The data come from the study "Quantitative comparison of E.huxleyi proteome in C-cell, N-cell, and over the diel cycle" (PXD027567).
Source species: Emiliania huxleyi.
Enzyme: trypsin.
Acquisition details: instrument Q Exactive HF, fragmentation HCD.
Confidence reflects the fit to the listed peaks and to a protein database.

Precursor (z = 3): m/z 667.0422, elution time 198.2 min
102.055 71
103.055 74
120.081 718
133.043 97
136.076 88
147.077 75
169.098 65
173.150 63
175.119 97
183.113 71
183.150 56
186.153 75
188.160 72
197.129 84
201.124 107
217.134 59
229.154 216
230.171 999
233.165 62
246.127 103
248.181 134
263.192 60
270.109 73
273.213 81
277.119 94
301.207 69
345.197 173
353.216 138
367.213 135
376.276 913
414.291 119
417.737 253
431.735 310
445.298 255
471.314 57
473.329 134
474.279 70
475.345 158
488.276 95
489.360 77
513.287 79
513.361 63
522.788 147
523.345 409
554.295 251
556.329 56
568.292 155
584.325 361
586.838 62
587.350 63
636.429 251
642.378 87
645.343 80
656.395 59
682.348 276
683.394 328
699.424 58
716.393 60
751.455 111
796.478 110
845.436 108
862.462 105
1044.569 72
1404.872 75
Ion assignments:
ion	m/z
y1 +K[+229.1629]	376.276
y2 +F	523.345
y3 +L	636.429
y4 +D	751.455
b1 +[+229.1629]-A	301.207
b4++ +RFE	367.213
b5 +E	862.462
b5++	431.735
b6++ +L	488.276
b7++ +C[+57.0215]	568.292
b9++ +LD	682.348
b3-NH3	587.350
b4-NH3	716.393
b5-NH3	845.436
a1	273.213
internal FE	277.119
immonium E	102.055
immonium F	120.081
immonium C(cam)	133.043
whole tag	230.171
Proposed peptides:
1. [+229.1629]-ARFEELC[+57.0215]LDLFK[+229.1629], possible
2. [+229.1629]-ARFEELC[+57.0215]IDLFK[+229.1629], possible
I/L variants: identical fragment masses.
Observed mass: 1998.105 Da